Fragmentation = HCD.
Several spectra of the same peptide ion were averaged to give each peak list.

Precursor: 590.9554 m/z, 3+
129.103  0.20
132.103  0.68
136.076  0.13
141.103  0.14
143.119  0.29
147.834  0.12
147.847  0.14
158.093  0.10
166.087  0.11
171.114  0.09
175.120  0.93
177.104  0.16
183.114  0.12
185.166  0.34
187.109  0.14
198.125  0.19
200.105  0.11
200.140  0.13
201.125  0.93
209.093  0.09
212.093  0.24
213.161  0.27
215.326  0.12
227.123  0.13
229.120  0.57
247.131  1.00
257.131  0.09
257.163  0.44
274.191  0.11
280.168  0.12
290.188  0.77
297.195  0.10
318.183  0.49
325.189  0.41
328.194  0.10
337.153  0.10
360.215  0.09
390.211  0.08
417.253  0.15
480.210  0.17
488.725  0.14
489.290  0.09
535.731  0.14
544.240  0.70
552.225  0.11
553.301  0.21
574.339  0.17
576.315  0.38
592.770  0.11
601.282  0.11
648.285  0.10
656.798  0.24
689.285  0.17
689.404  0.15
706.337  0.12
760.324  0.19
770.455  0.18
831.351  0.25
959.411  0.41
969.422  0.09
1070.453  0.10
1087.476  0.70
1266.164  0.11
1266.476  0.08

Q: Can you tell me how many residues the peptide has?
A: Peptide length = 16 residues.

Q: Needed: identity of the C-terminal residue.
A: Leucine or isoleucine (L/I)

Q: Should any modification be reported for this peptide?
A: None to report.

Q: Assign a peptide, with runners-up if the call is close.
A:
1. GNEHNHAAQQPQVLDI - confident

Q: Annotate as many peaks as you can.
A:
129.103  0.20 [unknown]
132.103  0.68 [y1]
136.076  0.13 [unknown]
141.103  0.14 [unknown]
143.119  0.29 [unknown]
147.834  0.12 [unknown]
147.847  0.14 [unknown]
158.093  0.10 [unknown]
166.087  0.11 [unknown]
171.114  0.09 [unknown]
175.120  0.93 [unknown]
177.104  0.16 [unknown]
183.114  0.12 [unknown]
185.166  0.34 [unknown]
187.109  0.14 [unknown]
198.125  0.19 [unknown]
200.105  0.11 [unknown]
200.140  0.13 [unknown]
201.125  0.93 [unknown]
209.093  0.09 [unknown]
212.093  0.24 [unknown]
213.161  0.27 [unknown]
215.326  0.12 [unknown]
227.123  0.13 [unknown]
229.120  0.57 [y2-H2O]
247.131  1.00 [y2]
257.131  0.09 [unknown]
257.163  0.44 [unknown]
274.191  0.11 [unknown]
280.168  0.12 [unknown]
290.188  0.77 [unknown]
297.195  0.10 [unknown]
318.183  0.49 [unknown]
325.189  0.41 [internal-PQV]
328.194  0.10 [internal-VLD]
337.153  0.10 [unknown]
360.215  0.09 [y3]
390.211  0.08 [unknown]
417.253  0.15 [unknown]
480.210  0.17 [b9^2+]
488.725  0.14 [unknown]
489.290  0.09 [unknown]
535.731  0.14 [b10-NH3^2+]
544.240  0.70 [b10^2+]
552.225  0.11 [b5]
553.301  0.21 [internal-PQVLD]
574.339  0.17 [unknown]
576.315  0.38 [unknown]
592.770  0.11 [b11^2+]
601.282  0.11 [unknown]
648.285  0.10 [b12-NH3^2+]
656.798  0.24 [b12^2+]
689.285  0.17 [b6]
689.404  0.15 [unknown]
706.337  0.12 [b13^2+]
760.324  0.19 [b7]
770.455  0.18 [unknown]
831.351  0.25 [b8]
959.411  0.41 [b9]
969.422  0.09 [unknown]
1070.453  0.10 [b10-NH3]
1087.476  0.70 [b10]
1266.164  0.11 [unknown]
1266.476  0.08 [unknown]

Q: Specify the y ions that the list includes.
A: y1, y2 and y3.